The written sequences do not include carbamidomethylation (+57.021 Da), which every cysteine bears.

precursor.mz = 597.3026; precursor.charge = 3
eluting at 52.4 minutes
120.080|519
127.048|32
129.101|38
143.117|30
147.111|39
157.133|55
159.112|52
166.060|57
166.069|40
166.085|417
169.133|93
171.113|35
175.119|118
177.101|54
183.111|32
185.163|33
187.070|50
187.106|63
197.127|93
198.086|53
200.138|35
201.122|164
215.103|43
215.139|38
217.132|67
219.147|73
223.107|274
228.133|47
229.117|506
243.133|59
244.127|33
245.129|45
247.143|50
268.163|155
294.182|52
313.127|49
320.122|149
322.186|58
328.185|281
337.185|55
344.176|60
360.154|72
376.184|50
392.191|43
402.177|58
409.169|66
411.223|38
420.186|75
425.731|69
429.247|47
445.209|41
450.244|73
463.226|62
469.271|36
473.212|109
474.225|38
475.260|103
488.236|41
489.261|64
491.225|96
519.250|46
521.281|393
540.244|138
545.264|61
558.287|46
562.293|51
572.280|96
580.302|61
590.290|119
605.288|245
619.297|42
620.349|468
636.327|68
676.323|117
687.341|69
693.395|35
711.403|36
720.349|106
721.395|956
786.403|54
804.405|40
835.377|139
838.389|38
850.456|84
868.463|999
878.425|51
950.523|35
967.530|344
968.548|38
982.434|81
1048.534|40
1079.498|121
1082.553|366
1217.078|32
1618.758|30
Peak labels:
| m/z | ion |
|---|---|
| 175.119 | y1 |
| 619.297 | y5 |
| 720.349 | y6 |
| 835.377 | y7 |
| 982.434 | y8 |
| 1079.498 | y9 |
| 540.244 | y9 2+ |
| 228.133 | b2 |
| 469.271 | b5 |
| 711.403 | b7 |
| 580.302 | b6-H2O |
| 693.395 | b7-H2O |
| 200.138 | a2 |
| 120.080 | imm. F |
Best match: QVAGIELPFDTCNVAR (0.90)
PTMs: only the fixed ones
Precursor mass error: +1.7 ppm
Explained intensity: 14%
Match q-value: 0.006
Protein: Cuticlin-3 (cut-3, Q19707)
Precursor neutral mass: 1788.886 Da
Order taken from the database: Q1-V2, A3-I5, E6-L7, C12-A15

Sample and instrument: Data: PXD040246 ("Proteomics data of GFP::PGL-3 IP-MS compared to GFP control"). The sample was prepared from Caenorhabditis elegans. Experimental condition: material: embryos; treatment: heat stress (26 °C); extract: GFP-Trap immunoprecipitation. Protein digestion was performed with trypsin. Acquisition: HCD on Orbitrap Exploris 480.